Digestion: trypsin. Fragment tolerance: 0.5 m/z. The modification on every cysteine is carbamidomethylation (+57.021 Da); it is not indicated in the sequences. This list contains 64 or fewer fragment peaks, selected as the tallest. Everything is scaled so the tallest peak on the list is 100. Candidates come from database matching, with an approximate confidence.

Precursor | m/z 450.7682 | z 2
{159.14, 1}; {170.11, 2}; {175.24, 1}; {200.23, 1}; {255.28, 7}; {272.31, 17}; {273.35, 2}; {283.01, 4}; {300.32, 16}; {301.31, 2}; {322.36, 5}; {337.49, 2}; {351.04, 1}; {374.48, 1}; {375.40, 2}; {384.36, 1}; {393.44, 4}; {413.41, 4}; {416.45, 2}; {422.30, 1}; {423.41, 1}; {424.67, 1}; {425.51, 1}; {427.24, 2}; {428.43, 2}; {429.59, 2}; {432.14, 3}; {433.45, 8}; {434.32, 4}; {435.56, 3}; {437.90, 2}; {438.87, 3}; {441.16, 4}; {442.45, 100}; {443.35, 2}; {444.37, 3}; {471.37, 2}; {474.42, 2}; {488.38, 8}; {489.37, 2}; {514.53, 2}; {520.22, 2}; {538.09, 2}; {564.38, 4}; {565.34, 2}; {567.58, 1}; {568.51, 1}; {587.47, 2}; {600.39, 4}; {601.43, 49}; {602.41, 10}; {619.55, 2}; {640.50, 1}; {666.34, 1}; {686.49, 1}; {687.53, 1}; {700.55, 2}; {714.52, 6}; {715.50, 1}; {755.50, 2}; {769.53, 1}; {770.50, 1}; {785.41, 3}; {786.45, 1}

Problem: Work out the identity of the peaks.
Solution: 488.38 is y4+ | 601.43 is y5+ | 714.52 is y6+ | 300.32 is b2+ | 413.41 is b3+ | 272.31 is a2+ | 489.37 is y4+ 13C | 602.41 is y5+ 13C | 715.50 is y6+ 13C

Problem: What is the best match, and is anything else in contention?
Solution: WLINLNK
Match confidence: 99%
Other candidates: nothing close

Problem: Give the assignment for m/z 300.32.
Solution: That peak, m/z 300.32, is b2+: the first 2 residues (WL), charge 1+.